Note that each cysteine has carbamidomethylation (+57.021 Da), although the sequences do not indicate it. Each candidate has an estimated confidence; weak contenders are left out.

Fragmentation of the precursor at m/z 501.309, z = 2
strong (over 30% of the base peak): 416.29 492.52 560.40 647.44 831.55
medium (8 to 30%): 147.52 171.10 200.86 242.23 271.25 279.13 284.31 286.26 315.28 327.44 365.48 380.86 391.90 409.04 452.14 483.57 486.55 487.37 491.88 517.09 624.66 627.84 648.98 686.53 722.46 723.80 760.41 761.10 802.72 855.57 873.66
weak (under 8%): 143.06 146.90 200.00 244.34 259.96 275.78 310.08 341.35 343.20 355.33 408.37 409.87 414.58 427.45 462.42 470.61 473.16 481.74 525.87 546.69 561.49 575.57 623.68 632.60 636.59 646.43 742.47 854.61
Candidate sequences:
* VAALSGSLRK | secure, 99%
Modified residues: none
Molecular formula: C43H80N14O13
Bond coverage: 6 of 9
Residues the ladder does not order: V1-A2, G6-S7, L8-R9
Peaks accounted for: [(143.06, "a2"), (171.10, "b2"), (242.23, "b3"), (286.26, "y2-NH3"), (355.33, "b4"), (380.86, "y7²⁺"), (416.29, "y3"), (492.52, "precursor-H2O²⁺"), (560.40, "y5"), (561.49, "y5 isotope"), (647.44, "y6"), (742.47, "y7-H2O"), (760.41, "y7"), (831.55, "y8"), (855.57, "b9")]

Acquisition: The material is from Arabidopsis thaliana. Sample conditions: material: plasma membrane fraction, GFP-trap co-immunoprecipitate. The sample was digested using trypsin. MS instrument: LTQ Orbitrap Elite | fragmentation: CID. Fragments were measured at unit resolution, so match them within 0.5 m/z.